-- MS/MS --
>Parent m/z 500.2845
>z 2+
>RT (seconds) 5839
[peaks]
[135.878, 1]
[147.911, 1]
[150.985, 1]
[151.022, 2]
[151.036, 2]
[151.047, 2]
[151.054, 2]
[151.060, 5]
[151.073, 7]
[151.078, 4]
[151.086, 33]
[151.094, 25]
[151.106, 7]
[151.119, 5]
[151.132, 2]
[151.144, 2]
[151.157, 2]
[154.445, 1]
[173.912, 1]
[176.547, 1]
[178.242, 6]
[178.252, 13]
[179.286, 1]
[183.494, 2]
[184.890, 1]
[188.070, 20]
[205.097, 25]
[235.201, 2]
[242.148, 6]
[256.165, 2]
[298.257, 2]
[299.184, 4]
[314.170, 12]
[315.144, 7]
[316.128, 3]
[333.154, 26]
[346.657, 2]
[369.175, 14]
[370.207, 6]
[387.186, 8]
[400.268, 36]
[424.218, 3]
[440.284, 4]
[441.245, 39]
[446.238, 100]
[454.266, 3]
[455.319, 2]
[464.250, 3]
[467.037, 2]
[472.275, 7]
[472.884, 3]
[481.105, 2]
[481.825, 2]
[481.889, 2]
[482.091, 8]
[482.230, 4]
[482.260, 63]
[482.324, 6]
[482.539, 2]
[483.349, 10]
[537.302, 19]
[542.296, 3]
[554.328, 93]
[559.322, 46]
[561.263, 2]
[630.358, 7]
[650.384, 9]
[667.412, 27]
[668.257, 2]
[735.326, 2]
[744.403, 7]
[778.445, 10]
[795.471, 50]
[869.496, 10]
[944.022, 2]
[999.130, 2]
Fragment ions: 205.097 -> y1; 333.154 -> y2; 446.238 -> y3; 559.322 -> y4; 630.358 -> y5; 744.403 -> y6; 256.165 -> b3; 370.207 -> b4; 441.245 -> b5; 554.328 -> b6; 667.412 -> b7; 795.471 -> b8; 315.144 -> y2-H2O; 316.128 -> y2-NH3; 542.296 -> y4-NH3; 424.218 -> b5-NH3; 537.302 -> b6-NH3; 650.384 -> b7-NH3; 778.445 -> b8-NH3; 242.148 -> int. LQ
Possible identities: {"AALNALLQW": "near certain"}
Modified residues: none
Explained intensity: 57%
Source protein: 3 beta-hydroxysteroid dehydrogenase type 7 (HSD3B7, Q9H2F3)
Position in protein: 299-307
Species: Homo sapiens
Residues whose order the peaks leave open: A1-L3

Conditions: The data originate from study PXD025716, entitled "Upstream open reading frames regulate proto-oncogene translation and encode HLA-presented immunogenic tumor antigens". Species of origin: Homo sapiens. Conditions of this sample: material: CD34-enriched hematopoietic progenitor cells from mobilized blood; clinical group: benign (no hematological malignancy); extract: HLA class I peptides (W6/32 immunoaffinity); method: nano-LC-MS/MS, Orbitrap Fusion Lumos, CID, positive. Proteolytic digestion was not part of the sample preparation. Precursors were fragmented using CID.